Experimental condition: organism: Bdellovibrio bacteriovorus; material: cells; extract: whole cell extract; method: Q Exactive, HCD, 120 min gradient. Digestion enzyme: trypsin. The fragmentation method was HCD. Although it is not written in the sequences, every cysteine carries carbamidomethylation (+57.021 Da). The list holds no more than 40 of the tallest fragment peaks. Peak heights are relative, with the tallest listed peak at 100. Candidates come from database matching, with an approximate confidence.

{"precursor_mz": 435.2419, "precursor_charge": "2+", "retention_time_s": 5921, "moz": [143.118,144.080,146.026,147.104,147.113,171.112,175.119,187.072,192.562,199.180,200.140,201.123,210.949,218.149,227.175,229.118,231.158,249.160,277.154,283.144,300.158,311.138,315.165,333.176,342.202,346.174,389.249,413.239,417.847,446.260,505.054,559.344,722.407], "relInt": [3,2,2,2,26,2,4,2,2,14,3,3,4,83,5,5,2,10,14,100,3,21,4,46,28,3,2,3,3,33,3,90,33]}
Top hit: FYLLDAK
How sure: 70%
Could also be: FYLIDAK (prob. 25%)
The I/L forms fit the peaks equally well.
Assignments, assuming the first:
283.144 a2+
559.344 y5+
218.149 y2+
333.176 y3+
722.407 y6+
446.260 y4+
342.202 int(LLD)
147.113 y1+
311.138 b2+
277.154 int(YL)
199.180 int(LL-CO)
249.160 int(YL-CO)
229.118 int(LD)
227.175 int(LL)
315.165 y3-H2O+
201.123 y2-NH3+
200.140 y2-H2O+
413.239 int(LLDA)
187.072 int(DA)